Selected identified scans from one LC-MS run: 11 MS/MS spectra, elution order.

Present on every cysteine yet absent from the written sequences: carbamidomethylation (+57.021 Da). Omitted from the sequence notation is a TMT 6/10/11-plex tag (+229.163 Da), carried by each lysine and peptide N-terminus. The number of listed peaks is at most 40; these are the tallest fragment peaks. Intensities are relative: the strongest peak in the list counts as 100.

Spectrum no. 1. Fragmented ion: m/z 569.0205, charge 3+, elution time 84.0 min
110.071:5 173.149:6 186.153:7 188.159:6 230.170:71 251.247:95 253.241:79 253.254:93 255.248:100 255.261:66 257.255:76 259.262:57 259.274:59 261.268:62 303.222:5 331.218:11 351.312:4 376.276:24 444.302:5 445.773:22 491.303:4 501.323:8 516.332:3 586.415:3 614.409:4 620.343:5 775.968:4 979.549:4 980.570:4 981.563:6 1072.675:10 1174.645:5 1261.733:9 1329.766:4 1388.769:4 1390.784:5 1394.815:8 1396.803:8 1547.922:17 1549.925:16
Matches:
1) TLGINKEDK [0.90]
Organism: Mytilus galloprovincialis; Stretches of unproven order: N5-K6
Fragment assignments: [(230.170, "cleaved tag"), (303.222, "a1"), (331.218, "b1"), (376.276, "y1"), (444.302, "b2"), (491.303, "y2"), (501.323, "b3"), (586.415, "a4"), (614.409, "b4"), (620.343, "y3"), (1329.766, "b8")]

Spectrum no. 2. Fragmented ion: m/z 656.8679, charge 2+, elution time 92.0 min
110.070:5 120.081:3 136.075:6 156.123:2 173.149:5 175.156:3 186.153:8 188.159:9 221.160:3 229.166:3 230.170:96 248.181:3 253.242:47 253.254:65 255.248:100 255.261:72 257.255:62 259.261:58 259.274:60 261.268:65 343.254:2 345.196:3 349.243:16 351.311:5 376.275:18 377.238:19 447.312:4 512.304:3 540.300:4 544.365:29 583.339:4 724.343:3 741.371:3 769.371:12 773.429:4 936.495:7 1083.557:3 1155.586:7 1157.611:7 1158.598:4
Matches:
1) FYDNPAK [0.90]
Stretches of unproven order: D3-N4
Fragment assignments: [(120.081, "Imm-F"), (136.075, "Imm-Y"), (230.170, "cleaved tag"), (349.243, "a1"), (376.275, "y1"), (377.238, "b1"), (447.312, "y2"), (512.304, "a2"), (540.300, "b2"), (544.365, "y3"), (741.371, "a4"), (769.371, "b4"), (773.429, "y5"), (936.495, "y6")]

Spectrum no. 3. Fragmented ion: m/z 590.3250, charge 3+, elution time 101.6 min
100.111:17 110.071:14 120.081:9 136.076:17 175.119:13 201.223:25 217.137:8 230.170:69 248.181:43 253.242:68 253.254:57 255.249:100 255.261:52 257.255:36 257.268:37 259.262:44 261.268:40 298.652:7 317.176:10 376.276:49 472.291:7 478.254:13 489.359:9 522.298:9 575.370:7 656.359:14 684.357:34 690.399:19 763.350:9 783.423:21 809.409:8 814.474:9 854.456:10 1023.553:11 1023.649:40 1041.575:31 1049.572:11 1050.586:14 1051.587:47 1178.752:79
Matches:
1) SGFYVAPQDAQK [0.90]
Organism: Mytilus galloprovincialis; Stretches of unproven order: S1-Y4, P7-Q8, A10-Q11
Fragment assignments: [(120.081, "Imm-F"), (136.076, "Imm-Y"), (230.170, "cleaved tag"), (376.276, "y1"), (575.370, "y3"), (656.359, "a4"), (684.357, "b4"), (690.399, "y4"), (783.423, "b5"), (854.456, "b6")]

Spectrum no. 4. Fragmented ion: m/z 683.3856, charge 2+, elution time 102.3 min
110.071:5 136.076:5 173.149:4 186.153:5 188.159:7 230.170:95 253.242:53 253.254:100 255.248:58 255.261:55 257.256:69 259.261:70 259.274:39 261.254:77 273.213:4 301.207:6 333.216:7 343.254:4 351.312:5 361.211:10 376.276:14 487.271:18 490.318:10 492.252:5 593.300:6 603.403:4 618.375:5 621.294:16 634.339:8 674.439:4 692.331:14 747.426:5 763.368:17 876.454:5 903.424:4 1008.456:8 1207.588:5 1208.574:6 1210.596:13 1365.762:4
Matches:
1) MMEAAINK [0.90]
Organism: Mytilus galloprovincialis; Stretches of unproven order: none
Fragment assignments: [(230.170, "cleaved tag"), (333.216, "a1"), (361.211, "b1"), (376.276, "y1"), (490.318, "y2"), (492.252, "b2"), (593.300, "a3"), (603.403, "y3"), (621.294, "b3"), (674.439, "y4"), (692.331, "b4"), (763.368, "b5"), (876.454, "b6"), (1365.762, "prec")]

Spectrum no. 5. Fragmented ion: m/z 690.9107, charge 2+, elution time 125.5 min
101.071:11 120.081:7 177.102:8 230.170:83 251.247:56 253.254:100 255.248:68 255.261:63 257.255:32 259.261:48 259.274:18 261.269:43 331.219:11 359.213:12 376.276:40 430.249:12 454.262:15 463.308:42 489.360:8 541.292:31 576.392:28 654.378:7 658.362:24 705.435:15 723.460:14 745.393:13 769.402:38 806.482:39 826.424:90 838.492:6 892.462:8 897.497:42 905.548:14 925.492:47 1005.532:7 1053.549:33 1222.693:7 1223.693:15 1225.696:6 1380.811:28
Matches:
1) EAIDSFIK [0.90]
Organism: Mytilus galloprovincialis; Stretches of unproven order: none
Fragment assignments: [(120.081, "Imm-F"), (230.170, "cleaved tag"), (331.219, "a1"), (359.213, "b1"), (376.276, "y1"), (430.249, "b2"), (489.360, "y2"), (658.362, "b4"), (723.460, "y4"), (745.393, "b5"), (838.492, "y5"), (892.462, "b6"), (1380.811, "prec")]

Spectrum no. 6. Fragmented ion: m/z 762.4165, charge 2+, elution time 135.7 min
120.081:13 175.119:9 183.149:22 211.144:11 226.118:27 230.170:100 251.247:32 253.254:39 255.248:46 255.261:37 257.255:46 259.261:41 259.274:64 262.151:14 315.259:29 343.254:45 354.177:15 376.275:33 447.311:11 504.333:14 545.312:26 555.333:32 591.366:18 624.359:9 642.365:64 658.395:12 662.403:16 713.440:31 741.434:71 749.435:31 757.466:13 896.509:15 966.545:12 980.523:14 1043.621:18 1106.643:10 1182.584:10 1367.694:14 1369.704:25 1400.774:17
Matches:
1) ISDLVFTAGESR [0.90]
Organism: Mytilus galloprovincialis; Stretches of unproven order: S2-D3, F6-E10
Fragment assignments: [(120.081, "Imm-F"), (175.119, "y1"), (230.170, "cleaved tag"), (262.151, "y2"), (315.259, "a1"), (343.254, "b1"), (545.312, "b3"), (658.395, "b4"), (757.466, "b5")]

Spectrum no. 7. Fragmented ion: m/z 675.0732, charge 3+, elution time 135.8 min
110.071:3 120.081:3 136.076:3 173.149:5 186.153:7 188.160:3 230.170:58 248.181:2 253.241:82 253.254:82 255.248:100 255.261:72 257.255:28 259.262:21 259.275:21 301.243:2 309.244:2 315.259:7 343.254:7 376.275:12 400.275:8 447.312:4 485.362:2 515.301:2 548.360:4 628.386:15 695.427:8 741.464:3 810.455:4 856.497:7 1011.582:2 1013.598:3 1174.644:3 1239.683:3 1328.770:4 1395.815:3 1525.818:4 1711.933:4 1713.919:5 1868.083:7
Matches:
1) LGIDLDKDFTAK [0.90]
Organism: Mytilus galloprovincialis; Stretches of unproven order: I3-D4
Fragment assignments: [(120.081, "Imm-F"), (230.170, "cleaved tag"), (315.259, "a1"), (343.254, "b1"), (376.275, "y1"), (400.275, "b2"), (447.312, "y2"), (485.362, "a3"), (548.360, "y3"), (628.386, "b4"), (695.427, "y4"), (741.464, "b5"), (810.455, "y5"), (856.497, "b6"), (1328.770, "b8"), (1395.815, "y8")]

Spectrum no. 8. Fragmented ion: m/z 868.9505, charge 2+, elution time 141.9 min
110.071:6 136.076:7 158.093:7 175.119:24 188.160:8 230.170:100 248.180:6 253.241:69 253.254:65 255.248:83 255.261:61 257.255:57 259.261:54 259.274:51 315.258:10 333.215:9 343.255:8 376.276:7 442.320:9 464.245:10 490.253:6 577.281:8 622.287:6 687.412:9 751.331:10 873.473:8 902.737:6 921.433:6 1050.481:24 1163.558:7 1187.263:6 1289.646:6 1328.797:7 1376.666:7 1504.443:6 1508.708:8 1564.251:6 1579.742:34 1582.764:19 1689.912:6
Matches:
1) MECTLGEIVAAGTR [0.90]
Organism: Mytilus galloprovincialis; Stretches of unproven order: C3-T4, V9-T13
Fragment assignments: [(158.093, "y1-NH3"), (175.119, "y1"), (230.170, "cleaved tag"), (333.215, "a1"), (490.253, "b2"), (622.287, "a3"), (687.412, "y7"), (751.331, "b4"), (873.473, "y9"), (921.433, "b6"), (1050.481, "b7"), (1163.558, "b8"), (1376.666, "y13")]

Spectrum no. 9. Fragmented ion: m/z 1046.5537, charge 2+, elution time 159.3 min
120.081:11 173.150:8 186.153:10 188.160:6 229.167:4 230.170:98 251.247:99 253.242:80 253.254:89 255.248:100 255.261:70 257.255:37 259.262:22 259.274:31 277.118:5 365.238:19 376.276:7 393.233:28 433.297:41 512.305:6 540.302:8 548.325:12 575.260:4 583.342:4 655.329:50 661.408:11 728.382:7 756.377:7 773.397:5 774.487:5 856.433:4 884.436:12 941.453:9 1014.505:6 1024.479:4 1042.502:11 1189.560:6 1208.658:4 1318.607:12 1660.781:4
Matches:
1) YFDTQGTFEIIDGK [0.99]
Organism: Mytilus galloprovincialis; Stretches of unproven order: none
Fragment assignments: [(120.081, "Imm-F"), (230.170, "cleaved tag"), (365.238, "a1"), (376.276, "y1"), (393.233, "b1"), (433.297, "y2"), (512.305, "a2"), (540.302, "b2"), (548.325, "y3"), (655.329, "b3"), (661.408, "y4"), (728.382, "a4"), (756.377, "b4"), (774.487, "y5"), (884.436, "b5"), (941.453, "b6"), (1014.505, "a7"), (1042.502, "b7"), (1189.560, "b8"), (1208.658, "y9"), (1318.607, "b9")]

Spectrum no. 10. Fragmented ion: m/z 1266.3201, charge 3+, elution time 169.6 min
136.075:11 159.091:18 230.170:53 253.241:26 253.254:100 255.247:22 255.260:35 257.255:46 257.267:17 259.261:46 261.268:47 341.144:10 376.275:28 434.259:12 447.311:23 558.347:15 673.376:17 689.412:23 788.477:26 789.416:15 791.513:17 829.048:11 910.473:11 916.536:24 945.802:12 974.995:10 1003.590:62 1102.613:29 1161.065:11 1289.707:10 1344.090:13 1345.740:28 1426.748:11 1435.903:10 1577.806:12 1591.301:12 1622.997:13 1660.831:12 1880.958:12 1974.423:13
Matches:
1) GFKPDQVDACIEEYEELNVWQVNQAK [0.90]
Organism: Mytilus galloprovincialis; Stretches of unproven order: G1-F2, P4-D5, Q6-D8, A9-V19, N23-Q24
Fragment assignments: [(136.075, "Imm-Y"), (159.091, "Imm-W"), (230.170, "cleaved tag"), (341.144, "internal-PDQ"), (376.275, "y1"), (434.259, "b2"), (447.311, "y2"), (558.347, "y3-NH3"), (673.376, "b8++"), (689.412, "y4"), (788.477, "y5"), (791.513, "b3"), (916.536, "y6"), (1003.590, "b5"), (1102.613, "y7"), (1345.740, "b8")]

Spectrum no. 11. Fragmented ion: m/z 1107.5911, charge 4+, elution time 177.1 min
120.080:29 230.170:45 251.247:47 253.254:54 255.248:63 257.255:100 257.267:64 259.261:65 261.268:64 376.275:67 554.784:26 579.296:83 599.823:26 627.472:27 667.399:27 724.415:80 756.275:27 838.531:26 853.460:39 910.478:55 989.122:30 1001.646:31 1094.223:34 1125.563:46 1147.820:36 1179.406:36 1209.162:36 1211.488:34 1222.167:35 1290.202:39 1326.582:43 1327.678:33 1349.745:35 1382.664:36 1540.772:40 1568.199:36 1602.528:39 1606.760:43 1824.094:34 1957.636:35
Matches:
1) AYDVRPAVKEQVESLGGEFLEVGIQESGAGEGGYAK [0.90]
Organism: Mytilus galloprovincialis; Stretches of unproven order: A1-D3, V4-I24, Q25-E26, S27-A29, G33-Y34
Fragment assignments: [(120.080, "Imm-F"), (230.170, "cleaved tag"), (376.275, "y1"), (554.784, "y10-NH3++"), (579.296, "b3"), (667.399, "y4"), (724.415, "y5"), (853.460, "y6"), (910.478, "y7"), (1125.563, "y10"), (1327.678, "b34+++"), (1382.664, "y12")]

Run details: Material from Mytilus galloprovincialis was analysed. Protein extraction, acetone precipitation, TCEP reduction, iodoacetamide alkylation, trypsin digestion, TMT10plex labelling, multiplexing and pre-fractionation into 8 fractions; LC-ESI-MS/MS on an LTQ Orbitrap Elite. Proteins were cut into peptides with trypsin. The data come from LTQ Orbitrap Elite.